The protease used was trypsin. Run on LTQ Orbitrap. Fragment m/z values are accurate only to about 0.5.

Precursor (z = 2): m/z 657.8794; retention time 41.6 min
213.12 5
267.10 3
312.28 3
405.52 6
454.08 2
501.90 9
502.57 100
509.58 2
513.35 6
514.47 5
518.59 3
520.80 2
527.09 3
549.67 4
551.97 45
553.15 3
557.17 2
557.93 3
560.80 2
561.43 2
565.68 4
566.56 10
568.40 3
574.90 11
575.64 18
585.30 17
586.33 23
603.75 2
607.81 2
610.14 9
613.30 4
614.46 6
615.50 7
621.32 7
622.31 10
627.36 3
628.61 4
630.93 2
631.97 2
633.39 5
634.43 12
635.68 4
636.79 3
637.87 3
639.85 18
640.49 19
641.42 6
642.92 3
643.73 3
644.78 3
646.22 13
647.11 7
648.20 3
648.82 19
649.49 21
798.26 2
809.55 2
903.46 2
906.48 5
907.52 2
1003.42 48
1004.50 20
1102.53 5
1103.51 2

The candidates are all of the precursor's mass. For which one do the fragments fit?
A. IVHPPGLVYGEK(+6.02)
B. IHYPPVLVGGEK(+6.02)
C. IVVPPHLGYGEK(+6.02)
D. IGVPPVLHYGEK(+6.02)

C

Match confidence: 0.95
Peaks accounted for: b(2) = 213.12; b(3) = 312.28; y(9)++ = 502.57; y(10)++ = 551.97; precursor-H2O++ = 648.82; y(8) = 906.48; y(8) isotope = 907.52; y(9) = 1003.42; y(9) isotope = 1004.50; y(10) = 1102.53; y(10) isotope = 1103.51